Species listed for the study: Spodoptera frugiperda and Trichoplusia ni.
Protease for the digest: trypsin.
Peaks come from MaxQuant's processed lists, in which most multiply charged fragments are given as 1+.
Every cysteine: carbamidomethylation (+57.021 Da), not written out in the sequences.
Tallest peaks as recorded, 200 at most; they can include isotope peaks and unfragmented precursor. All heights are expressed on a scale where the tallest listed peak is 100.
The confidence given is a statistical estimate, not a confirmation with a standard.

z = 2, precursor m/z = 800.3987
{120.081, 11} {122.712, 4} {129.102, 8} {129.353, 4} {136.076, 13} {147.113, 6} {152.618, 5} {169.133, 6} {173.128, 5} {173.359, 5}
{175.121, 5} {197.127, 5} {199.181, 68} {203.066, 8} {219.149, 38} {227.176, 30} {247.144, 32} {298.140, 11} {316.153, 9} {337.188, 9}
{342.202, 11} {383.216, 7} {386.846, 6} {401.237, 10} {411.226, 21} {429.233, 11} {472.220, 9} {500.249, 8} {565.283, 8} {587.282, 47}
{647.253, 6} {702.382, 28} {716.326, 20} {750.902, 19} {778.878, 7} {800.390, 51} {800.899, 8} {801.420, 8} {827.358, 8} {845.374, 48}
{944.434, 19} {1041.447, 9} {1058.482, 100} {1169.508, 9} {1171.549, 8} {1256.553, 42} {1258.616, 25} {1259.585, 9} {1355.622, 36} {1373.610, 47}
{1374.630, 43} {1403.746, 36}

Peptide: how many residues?
A total of 13 residues.

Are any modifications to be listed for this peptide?
Yes, list oxidation to kynurenine on W12.

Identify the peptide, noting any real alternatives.
LLDSINVEESYW[+3.9949]K
Confidence: 90%

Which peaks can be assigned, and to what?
[(147.113, "y1"), (337.188, "y2"), (500.249, "y3"), (587.282, "y4"), (716.326, "y5"), (845.374, "y6"), (944.434, "y7"), (1058.482, "y8"), (1171.549, "y9"), (1258.616, "y10"), (1373.610, "y11"), (227.176, "b2"), (342.202, "b3"), (429.233, "b4"), (129.102, "y1-H2O"), (827.358, "y6-H2O"), (1041.447, "y8-NH3"), (1355.622, "y11-H2O"), (411.226, "b4-H2O"), (199.181, "a2"), (401.237, "a4"), (203.066, "internal DS"), (298.140, "internal LDS-H2O"), (316.153, "internal LDS"), (136.076, "Imm-Y")]

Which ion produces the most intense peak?
At m/z 1058.482: y8, corresponding to the last 8 residues (NVEESYWK), charge 1+.